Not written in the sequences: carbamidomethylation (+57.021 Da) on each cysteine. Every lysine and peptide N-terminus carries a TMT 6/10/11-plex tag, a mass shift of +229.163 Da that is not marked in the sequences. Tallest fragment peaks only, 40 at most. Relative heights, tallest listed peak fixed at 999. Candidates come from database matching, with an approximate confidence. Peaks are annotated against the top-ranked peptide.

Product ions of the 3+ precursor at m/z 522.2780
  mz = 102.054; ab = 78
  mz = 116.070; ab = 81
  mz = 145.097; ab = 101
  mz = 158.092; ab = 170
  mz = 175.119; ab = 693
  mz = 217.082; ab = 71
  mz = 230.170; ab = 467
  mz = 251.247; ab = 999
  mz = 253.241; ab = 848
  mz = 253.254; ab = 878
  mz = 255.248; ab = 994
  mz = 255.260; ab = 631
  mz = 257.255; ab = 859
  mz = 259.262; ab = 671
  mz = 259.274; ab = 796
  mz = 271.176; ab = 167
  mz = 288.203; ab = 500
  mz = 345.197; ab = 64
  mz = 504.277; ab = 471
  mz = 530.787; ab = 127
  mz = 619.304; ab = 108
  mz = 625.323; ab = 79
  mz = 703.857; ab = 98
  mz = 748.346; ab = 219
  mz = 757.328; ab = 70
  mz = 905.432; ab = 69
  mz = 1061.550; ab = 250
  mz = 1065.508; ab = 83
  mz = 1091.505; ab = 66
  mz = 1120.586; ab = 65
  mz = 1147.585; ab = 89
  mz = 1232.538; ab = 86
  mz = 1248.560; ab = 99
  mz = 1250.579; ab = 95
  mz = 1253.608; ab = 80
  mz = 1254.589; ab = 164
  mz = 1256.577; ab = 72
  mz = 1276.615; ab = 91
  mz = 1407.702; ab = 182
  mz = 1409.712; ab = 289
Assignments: E immonium (102.054), y1-NH3 (158.092), y1 (175.119), whole tag (230.170), y2-NH3 (271.176), y2 (288.203), b1 (345.197), y4 (504.277), y5 (619.304), y6 (748.346), b5 (1061.550)
Best match: N(deam)KDEDSELR
Confidence: 90%
Other contenders: NKDEDSELR via the M+1 peak (prob. 5%)
Modified residues: deamidation on N1
Monoisotopic mass: 1563.8146 Da
Mass error: -1.6 ppm
Explained intensity: 27%
Cleavages seen: 6 of 8
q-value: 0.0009
Measured neutral mass: 1563.812 Da

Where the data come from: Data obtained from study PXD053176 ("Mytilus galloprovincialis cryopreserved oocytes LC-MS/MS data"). The sample was obtained from Mytilus galloprovincialis. The peptides come from proteins digested with trypsin. Data were collected on LTQ Orbitrap Elite.